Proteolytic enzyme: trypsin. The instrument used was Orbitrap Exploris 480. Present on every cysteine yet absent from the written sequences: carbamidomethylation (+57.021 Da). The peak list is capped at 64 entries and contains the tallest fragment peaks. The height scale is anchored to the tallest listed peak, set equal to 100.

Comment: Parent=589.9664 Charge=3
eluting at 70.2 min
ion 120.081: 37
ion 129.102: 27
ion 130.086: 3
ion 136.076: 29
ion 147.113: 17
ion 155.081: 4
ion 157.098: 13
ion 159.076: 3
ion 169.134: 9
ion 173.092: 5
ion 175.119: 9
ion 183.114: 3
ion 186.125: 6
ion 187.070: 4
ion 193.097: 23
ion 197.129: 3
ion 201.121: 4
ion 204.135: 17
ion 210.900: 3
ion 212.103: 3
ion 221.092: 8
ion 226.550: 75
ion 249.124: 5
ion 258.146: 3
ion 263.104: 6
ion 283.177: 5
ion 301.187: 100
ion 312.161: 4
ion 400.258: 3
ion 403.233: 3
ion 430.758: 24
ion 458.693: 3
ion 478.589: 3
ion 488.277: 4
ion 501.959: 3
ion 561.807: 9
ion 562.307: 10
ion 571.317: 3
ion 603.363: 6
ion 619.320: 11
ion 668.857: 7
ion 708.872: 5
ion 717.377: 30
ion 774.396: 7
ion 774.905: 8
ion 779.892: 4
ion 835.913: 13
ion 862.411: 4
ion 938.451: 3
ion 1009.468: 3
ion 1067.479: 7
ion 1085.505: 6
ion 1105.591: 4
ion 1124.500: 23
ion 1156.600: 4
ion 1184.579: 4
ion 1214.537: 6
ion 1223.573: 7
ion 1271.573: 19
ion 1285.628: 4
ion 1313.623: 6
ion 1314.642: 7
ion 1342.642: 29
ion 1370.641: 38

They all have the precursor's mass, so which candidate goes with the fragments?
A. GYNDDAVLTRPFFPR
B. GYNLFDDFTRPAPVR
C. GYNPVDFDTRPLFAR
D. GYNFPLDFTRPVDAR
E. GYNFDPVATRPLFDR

Chosen: C (GYNPVDFDTRPLFAR).

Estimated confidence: almost certain
Ions assigned: {"y1": 175.12, "y5": 603.36, "y7^2": 430.76, "y8^2": 488.28, "y9^2": 561.81, "y10^2": 619.32, "y11^2": 668.86, "y12^2": 717.38, "y12^3": 478.59, "y13^2": 774.40, "b2": 221.09, "y9-NH3": 1105.59, "y12-NH3^2": 708.87, "a2": 193.10, "immonium F": 120.08, "immonium Y": 136.08, "y9^2+i": 562.31}
Probable second peptide in the scan: VGENYRIEFDFVPGK (3+), giving y1 147.11, b2 157.10, y2 204.14, y3 301.19, y4 400.26, b10 1223.57, b11 1370.64